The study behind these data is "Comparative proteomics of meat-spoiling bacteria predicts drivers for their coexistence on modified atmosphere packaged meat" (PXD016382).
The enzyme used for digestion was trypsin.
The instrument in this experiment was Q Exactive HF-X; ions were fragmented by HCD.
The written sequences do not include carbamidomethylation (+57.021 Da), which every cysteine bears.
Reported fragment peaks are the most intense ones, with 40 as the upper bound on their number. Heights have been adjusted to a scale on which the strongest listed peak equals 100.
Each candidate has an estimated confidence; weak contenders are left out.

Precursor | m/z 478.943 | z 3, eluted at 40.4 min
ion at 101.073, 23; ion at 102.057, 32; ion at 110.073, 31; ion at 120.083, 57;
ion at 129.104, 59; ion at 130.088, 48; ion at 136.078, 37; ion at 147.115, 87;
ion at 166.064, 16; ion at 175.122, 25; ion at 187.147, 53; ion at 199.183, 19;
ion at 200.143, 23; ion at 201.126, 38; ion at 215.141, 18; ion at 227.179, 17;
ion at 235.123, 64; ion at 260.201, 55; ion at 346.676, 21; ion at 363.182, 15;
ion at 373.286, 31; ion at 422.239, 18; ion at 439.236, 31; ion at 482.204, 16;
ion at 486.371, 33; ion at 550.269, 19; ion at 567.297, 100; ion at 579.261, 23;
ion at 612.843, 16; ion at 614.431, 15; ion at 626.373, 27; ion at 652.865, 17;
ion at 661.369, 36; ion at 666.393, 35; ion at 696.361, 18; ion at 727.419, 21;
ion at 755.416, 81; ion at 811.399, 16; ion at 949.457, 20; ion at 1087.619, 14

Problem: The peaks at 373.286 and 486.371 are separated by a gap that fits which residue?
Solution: A residue mass of 113.084, that of leucine or isoleucine (L/I), matches the observed gap of 113.085.

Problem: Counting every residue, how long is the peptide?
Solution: 12 residues in total.

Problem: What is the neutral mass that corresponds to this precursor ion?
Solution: 1433.807 Da. Working: subtract the proton mass 1.00728 from the m/z, then multiply by 3.

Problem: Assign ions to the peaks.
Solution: [(147.115, "y1"), (260.201, "y2"), (373.286, "y3"), (187.147, "y3 2+"), (486.371, "y4"), (614.431, "y5"), (1087.619, "y9"), (612.843, "y10 2+"), (661.369, "y11 2+"), (346.676, "b6 2+"), (949.457, "b8"), (129.104, "y1-H2O"), (130.088, "y1-NH3"), (363.182, "internal PHQ"), (482.204, "internal HQTD"), (579.261, "internal PHQTD"), (101.073, "immonium Q"), (102.057, "immonium E"), (110.073, "immonium H")]

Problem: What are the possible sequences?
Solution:
1. LPHQTDEQLLIK, 99%

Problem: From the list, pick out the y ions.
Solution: y1, y2, y3, y4, y5, y9, y10 and y11.

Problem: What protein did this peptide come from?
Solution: Putative TetR family transcriptional regulator (BTBSAS_210011, A0A1D2LHV7, Brochothrix thermosphacta), residues 174 to 185.

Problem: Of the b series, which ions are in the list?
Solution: b6 and b8.